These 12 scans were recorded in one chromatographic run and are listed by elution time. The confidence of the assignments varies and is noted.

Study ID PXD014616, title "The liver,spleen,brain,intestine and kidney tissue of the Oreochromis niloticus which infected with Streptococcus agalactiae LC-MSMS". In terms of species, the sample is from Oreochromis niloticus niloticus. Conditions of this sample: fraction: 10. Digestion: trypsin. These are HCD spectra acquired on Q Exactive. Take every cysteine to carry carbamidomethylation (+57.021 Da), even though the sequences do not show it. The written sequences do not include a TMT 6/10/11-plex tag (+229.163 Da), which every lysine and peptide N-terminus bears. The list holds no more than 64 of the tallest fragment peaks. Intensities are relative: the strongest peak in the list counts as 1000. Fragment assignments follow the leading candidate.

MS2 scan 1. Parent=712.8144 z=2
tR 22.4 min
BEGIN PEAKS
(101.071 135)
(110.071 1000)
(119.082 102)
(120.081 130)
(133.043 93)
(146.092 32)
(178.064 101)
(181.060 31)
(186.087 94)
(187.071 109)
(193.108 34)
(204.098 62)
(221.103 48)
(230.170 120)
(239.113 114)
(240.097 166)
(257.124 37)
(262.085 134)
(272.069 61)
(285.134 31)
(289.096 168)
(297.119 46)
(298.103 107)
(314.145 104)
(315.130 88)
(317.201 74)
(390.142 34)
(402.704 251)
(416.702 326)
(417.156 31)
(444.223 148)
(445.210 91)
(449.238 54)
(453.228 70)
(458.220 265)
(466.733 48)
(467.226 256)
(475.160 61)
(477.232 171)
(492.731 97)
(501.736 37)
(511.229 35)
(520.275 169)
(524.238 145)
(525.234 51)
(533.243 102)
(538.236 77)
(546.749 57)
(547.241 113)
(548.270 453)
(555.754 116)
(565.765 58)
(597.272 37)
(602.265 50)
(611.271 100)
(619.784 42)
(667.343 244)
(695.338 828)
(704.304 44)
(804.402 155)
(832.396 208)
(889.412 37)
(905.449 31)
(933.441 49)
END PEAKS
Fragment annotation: 110.071 is imm H; 695.338 is b4; 548.270 is b3; 416.702 is b5++; 458.220 is b6-H2O++; 467.226 is b6++; 667.343 is a4; 832.396 is b5; 477.232 is b2; 520.275 is a3; 289.096 is int CQ; 804.402 is a5; 101.071 is imm Q; 262.085 is int TC; 120.081 is imm F; 230.170 is intact tag; 239.113 is int HT; 547.241 is b7++; 187.071 is y2-NH3; 314.145 is y3-H2O; 611.271 is b8++; 186.087 is y2-H2O; 133.043 is imm C(cam); 315.130 is y3-NH3; 538.236 is b7-H2O++; 317.201 is b1; 204.098 is y2; 475.160 is y4-NH3; 449.238 is a2; 602.265 is b8-H2O++; 933.441 is b6; 221.103 is int HT-H2O; 704.304 is precursor-NH3++; 257.124 is int QQ; 390.142 is int TCQ; 417.156 is int CQQ; 285.134 is int FH; 905.449 is a6
Match: SCAFHTCQQG (confidence 0.95)
Precursor mass error: -2.3 ppm | Source protein: Serotransferrin (LOC106097915, A0A669B5R2)

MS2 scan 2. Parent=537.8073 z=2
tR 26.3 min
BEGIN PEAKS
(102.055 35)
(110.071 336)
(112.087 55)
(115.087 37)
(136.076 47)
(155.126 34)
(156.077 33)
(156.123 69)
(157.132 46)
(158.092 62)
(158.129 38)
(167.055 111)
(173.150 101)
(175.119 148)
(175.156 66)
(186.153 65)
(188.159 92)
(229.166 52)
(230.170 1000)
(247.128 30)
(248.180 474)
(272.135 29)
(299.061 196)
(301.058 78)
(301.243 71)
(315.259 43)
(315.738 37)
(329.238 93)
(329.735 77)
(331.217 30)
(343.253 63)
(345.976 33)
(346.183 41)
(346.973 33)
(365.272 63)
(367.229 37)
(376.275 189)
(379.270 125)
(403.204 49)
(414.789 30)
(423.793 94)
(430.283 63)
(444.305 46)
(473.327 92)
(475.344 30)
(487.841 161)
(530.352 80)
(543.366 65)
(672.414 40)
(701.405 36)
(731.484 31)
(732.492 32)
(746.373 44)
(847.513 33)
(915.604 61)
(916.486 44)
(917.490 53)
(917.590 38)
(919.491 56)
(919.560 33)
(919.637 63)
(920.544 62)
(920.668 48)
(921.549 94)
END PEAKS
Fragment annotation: 230.170 is intact tag; 175.119 is y1; 329.238 is b1; 301.243 is a1; 543.366 is b3; 430.283 is b2; 158.092 is y1-NH3; 112.087 is imm R-NH3; 403.204 is y3; 746.373 is y6; 672.414 is b4; 102.055 is imm E; 272.135 is y2-NH3
Match: VTLENNR (confidence 0.40)

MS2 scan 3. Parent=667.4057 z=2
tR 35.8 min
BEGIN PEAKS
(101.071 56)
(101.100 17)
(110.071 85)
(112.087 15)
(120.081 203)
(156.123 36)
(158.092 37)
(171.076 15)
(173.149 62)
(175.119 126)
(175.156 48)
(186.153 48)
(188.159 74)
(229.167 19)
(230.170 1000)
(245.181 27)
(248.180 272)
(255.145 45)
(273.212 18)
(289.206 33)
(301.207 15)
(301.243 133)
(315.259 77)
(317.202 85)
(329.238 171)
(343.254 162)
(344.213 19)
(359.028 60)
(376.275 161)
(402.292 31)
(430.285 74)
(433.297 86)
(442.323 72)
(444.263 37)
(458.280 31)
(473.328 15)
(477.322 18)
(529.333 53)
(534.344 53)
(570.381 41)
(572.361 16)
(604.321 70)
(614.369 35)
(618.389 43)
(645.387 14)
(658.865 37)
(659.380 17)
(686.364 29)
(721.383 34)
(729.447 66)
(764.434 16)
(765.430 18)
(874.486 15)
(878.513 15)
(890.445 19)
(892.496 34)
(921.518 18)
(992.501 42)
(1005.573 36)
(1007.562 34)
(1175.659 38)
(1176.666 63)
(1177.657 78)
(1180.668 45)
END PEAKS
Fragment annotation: 230.170 is intact tag; 329.238 is b1; 376.275 is y1; 301.243 is a1; 433.297 is y2; 442.323 is b2; 101.071 is imm Q; 534.344 is y3; 570.381 is b3; 1005.573 is y7; 892.496 is y6; 764.434 is y5; 874.486 is y6-H2O
Match: VIQTETGK (confidence 0.85)
Precursor mass error: -3.8 ppm | Source protein: SWI/SNF related BAF chromatin remodeling complex subunit ATPase 2 (smarca2, A0A669EET5)

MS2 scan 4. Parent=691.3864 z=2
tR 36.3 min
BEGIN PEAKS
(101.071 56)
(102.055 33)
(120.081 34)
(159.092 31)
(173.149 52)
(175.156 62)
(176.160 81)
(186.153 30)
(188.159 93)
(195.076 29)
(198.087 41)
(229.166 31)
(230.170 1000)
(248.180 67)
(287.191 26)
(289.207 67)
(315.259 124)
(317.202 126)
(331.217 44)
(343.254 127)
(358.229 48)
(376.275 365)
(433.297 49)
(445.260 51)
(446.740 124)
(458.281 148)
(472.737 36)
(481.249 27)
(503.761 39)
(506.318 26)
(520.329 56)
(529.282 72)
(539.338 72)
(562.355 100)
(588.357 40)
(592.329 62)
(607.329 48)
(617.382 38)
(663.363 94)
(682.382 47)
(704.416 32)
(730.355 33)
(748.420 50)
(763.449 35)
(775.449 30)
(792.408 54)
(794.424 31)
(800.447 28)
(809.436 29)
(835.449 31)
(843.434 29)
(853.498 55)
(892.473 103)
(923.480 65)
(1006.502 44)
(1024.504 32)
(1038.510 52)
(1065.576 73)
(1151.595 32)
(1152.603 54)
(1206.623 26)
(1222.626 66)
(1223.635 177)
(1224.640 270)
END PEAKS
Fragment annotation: 230.170 is intact tag; 376.275 is y1; 607.329 is b3; 682.382 is precursor-H2O++; 1006.502 is b8; 331.217 is b1; 617.382 is y4; 120.081 is imm F; 102.055 is imm E; 704.416 is y5; 775.449 is y6
Match: TFEASGPSK (confidence 0.70)

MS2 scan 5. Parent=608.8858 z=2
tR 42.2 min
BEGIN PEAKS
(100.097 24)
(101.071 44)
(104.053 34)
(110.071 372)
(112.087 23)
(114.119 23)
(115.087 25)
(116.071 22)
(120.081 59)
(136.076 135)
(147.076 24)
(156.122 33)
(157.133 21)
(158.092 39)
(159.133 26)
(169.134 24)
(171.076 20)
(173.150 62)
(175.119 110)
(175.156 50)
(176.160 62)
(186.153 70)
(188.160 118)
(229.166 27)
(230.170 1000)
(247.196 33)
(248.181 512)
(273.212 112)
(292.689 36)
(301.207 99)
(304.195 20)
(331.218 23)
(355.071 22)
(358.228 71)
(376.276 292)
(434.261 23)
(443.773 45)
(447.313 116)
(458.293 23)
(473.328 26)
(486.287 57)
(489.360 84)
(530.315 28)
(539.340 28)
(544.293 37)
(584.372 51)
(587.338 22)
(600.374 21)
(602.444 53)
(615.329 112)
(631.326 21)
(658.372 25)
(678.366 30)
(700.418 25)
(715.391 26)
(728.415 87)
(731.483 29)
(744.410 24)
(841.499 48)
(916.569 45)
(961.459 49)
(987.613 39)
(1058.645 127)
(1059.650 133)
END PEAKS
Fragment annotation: 230.170 is intact tag; 376.276 is y1; 615.329 is b4; 273.212 is a1; 301.207 is b1; 728.415 is b5; 489.360 is y2; 358.228 is b2; 486.287 is b3; 602.444 is y3; 841.499 is b6; 916.569 is y6; 101.071 is imm Q; 731.483 is y4; 700.418 is a5; 458.293 is a3; 587.338 is a4; 600.374 is precursor-NH3++
Match: AGQELLK (confidence 0.80)

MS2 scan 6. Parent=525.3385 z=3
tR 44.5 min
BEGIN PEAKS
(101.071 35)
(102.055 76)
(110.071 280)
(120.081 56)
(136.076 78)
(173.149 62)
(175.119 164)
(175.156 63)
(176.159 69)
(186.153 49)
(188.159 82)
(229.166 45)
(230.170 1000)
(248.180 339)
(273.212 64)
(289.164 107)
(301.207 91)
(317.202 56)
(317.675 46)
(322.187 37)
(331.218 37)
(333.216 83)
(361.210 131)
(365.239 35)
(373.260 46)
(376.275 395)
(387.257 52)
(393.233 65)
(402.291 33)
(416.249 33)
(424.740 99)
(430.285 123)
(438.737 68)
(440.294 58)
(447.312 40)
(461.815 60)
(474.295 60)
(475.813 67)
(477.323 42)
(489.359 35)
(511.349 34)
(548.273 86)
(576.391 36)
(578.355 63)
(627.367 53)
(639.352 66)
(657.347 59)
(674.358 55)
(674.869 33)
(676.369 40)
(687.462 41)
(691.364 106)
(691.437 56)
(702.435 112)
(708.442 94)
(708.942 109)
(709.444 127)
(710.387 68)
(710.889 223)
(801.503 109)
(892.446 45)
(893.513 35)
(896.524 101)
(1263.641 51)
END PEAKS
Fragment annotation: 230.170 is intact tag; 376.275 is y1; 801.503 is y5; 387.257 is b2++; 576.391 is y3; 489.359 is y2; 101.071 is imm Q; 416.249 is b1
Match: WKPQSLK (confidence 0.70)

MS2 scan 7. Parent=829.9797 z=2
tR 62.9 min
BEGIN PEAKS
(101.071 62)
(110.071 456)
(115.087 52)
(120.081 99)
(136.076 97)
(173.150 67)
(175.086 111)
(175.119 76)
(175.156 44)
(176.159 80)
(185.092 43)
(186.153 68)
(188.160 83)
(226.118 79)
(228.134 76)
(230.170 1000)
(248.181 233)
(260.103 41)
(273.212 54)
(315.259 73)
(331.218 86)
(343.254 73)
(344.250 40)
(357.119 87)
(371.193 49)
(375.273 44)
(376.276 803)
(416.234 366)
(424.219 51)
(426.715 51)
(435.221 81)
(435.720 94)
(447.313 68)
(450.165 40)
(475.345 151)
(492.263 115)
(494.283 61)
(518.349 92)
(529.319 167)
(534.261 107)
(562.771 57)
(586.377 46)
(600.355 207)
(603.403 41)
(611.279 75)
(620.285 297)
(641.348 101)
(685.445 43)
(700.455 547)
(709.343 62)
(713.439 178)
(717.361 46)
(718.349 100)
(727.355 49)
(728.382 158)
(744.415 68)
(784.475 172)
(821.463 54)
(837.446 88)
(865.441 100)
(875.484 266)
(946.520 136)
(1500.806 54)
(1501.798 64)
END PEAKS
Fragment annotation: nothing assigned
Match: unassigned

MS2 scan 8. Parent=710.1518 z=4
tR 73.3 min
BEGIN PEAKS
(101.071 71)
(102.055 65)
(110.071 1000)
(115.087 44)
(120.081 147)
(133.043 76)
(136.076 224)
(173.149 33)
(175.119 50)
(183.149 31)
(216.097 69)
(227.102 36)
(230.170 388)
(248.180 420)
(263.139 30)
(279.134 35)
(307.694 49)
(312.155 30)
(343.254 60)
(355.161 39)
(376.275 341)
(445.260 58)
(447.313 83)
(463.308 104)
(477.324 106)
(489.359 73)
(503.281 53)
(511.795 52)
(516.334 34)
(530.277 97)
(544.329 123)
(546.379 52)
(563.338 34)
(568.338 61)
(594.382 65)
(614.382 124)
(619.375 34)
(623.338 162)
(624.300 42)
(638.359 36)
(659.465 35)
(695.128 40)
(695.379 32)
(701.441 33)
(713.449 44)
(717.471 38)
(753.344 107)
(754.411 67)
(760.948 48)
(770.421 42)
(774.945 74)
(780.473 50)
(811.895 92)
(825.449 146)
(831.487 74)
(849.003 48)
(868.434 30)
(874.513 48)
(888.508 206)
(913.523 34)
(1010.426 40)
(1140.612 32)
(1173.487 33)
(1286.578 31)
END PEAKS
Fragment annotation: nothing assigned
Match: not identified

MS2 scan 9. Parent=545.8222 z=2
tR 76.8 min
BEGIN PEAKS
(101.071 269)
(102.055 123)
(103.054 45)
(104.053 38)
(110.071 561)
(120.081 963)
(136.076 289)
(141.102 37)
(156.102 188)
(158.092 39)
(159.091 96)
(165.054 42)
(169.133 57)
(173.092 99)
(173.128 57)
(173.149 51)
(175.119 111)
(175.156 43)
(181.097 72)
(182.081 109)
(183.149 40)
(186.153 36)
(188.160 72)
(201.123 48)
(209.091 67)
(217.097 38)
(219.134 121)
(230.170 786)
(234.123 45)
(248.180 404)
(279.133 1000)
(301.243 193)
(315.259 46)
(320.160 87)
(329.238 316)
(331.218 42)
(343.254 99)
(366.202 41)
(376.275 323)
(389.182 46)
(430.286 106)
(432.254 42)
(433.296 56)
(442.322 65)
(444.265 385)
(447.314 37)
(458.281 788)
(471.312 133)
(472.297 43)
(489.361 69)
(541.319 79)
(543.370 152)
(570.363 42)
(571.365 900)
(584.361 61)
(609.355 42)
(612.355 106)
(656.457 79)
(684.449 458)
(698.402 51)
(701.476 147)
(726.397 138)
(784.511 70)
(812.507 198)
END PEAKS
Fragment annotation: nothing assigned
Match: none found

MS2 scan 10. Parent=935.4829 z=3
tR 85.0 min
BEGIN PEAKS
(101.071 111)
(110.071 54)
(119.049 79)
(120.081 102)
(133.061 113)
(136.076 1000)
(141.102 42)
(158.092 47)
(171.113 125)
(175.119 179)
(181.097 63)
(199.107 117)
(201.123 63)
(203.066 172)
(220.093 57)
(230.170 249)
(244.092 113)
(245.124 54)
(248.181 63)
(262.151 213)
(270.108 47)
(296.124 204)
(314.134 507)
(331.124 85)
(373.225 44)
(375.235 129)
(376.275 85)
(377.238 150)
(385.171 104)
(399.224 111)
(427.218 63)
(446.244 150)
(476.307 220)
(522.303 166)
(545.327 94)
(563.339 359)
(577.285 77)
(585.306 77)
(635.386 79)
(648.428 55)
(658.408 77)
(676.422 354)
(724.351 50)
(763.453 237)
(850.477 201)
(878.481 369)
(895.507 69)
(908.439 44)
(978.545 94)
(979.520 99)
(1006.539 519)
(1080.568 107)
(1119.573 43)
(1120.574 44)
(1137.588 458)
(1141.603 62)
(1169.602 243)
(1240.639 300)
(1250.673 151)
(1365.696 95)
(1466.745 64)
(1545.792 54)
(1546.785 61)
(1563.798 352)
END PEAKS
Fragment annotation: nothing assigned
Match: none found
A peptide near this m/z would explain some peaks: FVSISDQYAPTDIGTESQIFISR, 3+, precursor 935.15. Ions: 175.119 is y1; 262.151 is y2; 375.235 is y3; 476.307 is b2; 522.303 is y4; 563.339 is b3; 635.386 is y5; 676.422 is b4; 763.453 is b5; 850.477 is y7; 878.481 is b6; 979.520 is y8; 1006.539 is b7; 1080.568 is y9; 1137.588 is y10; 1169.602 is b8; 1240.639 is b9; 1250.673 is y11; 1365.696 is y12; 1466.745 is y13; 1563.798 is y14

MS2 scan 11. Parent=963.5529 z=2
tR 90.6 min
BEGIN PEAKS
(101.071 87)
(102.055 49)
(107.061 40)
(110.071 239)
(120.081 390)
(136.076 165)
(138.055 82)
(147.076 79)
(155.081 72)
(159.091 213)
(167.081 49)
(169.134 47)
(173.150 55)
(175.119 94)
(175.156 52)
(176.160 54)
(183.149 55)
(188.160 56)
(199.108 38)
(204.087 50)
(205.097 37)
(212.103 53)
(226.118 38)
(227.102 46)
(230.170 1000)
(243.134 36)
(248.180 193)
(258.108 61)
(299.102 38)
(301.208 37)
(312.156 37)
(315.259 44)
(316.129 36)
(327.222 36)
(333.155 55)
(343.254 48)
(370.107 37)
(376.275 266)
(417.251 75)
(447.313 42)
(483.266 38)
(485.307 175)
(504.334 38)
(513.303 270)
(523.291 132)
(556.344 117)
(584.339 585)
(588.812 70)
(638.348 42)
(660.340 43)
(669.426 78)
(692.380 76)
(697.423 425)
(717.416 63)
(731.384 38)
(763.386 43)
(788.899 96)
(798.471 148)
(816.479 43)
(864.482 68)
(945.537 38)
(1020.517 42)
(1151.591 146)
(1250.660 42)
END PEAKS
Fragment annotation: nothing assigned
Match: unidentified

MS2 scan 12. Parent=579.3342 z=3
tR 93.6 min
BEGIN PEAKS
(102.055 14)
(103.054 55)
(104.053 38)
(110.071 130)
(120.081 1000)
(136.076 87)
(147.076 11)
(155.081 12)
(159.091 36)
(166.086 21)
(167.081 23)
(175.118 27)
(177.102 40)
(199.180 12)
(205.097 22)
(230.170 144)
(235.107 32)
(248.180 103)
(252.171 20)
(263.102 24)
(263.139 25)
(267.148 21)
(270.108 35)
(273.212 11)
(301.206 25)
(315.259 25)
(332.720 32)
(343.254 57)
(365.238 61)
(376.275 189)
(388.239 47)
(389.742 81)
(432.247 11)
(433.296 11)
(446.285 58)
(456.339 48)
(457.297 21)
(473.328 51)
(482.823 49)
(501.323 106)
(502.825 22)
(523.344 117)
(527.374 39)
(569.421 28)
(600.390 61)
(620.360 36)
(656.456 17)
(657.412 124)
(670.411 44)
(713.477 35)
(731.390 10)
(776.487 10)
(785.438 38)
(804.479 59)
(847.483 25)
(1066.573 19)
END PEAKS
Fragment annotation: 120.081 is imm F; 376.275 is y1; 230.170 is intact tag; 657.412 is b5; 523.344 is y2; 501.323 is b3; 600.390 is b4; 804.479 is b6; 473.328 is a3; 388.239 is b2; 670.411 is y3; 177.102 is int GF-CO; 785.438 is y4; 235.107 is int FD-CO; 301.206 is b1; 263.102 is int FD; 205.097 is int GF; 1066.573 is b8; 273.212 is a1; 776.487 is a6
Match: ASLVGFFDFFK (confidence 0.99)
Precursor mass error: +3.3 ppm | Source protein: Protein O-glucosyltransferase 3 (POGLUT3, I3JY89)